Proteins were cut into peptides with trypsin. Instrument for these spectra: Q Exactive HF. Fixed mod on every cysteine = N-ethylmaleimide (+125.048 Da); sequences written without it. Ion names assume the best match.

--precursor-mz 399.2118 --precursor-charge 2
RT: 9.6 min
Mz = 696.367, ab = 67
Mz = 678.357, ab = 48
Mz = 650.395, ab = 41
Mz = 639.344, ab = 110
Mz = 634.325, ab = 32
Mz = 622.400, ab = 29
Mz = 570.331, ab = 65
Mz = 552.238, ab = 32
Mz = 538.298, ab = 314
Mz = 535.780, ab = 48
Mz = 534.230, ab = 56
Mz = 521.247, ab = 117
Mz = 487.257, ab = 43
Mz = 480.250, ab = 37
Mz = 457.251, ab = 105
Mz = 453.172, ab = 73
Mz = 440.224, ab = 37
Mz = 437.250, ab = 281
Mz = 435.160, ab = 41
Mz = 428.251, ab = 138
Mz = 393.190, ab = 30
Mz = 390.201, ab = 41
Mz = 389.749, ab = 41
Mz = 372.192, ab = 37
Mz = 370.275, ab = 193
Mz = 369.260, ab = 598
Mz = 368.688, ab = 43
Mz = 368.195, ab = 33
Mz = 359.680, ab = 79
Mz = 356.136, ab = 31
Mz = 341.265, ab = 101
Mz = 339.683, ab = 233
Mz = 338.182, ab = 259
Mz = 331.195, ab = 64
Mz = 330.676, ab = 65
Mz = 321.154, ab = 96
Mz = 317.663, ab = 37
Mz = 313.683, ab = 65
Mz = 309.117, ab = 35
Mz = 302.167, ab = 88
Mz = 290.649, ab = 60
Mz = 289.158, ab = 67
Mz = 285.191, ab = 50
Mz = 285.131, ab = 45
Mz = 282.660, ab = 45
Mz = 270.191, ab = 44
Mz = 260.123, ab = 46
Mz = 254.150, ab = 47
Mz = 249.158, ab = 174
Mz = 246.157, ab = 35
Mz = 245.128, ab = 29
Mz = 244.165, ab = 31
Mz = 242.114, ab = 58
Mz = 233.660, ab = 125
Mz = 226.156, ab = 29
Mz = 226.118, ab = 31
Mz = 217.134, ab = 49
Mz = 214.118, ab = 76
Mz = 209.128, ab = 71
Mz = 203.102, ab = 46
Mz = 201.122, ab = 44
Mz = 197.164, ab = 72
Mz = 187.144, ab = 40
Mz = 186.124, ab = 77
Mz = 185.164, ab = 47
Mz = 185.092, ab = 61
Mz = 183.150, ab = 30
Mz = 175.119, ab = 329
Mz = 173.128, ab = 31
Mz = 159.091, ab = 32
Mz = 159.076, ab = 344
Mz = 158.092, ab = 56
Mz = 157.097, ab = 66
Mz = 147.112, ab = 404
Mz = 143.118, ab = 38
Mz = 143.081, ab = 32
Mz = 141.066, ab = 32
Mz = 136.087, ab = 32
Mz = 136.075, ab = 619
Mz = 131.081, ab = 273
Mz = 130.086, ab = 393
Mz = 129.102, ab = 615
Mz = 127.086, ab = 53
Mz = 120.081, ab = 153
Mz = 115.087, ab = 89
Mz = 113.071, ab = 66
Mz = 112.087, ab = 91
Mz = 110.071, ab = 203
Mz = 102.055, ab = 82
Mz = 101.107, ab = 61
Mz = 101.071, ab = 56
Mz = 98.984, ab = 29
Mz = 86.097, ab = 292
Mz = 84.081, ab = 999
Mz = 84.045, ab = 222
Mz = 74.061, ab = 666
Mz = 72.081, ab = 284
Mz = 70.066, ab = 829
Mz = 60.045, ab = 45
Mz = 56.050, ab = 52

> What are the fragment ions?
a1 74.061, Imm-Y 136.075, b2 159.076, y1 175.119, y4 538.298, Imm-V 72.081, y3 437.250, a2 131.081, y2 338.182, y6-H2O++ 339.683, y5 639.344, y2-NH3 321.154, Imm-R-NH3 112.087, y6 696.367, b3-H2O 242.114, y1-NH3 158.092, y6-H2O 678.357, b3 260.123, precursor-H2O++ 390.201, b2-H2O 141.066

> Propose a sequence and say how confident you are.
TGTTVYR
Chance of being right: 99%
Other possibilities: -
Another precursor seems to contribute: RLVPPSK/2 at m/z 398.76, with y1 147.112, b2 270.191, y3 331.195, b3 369.260, y4 428.251, b6 650.395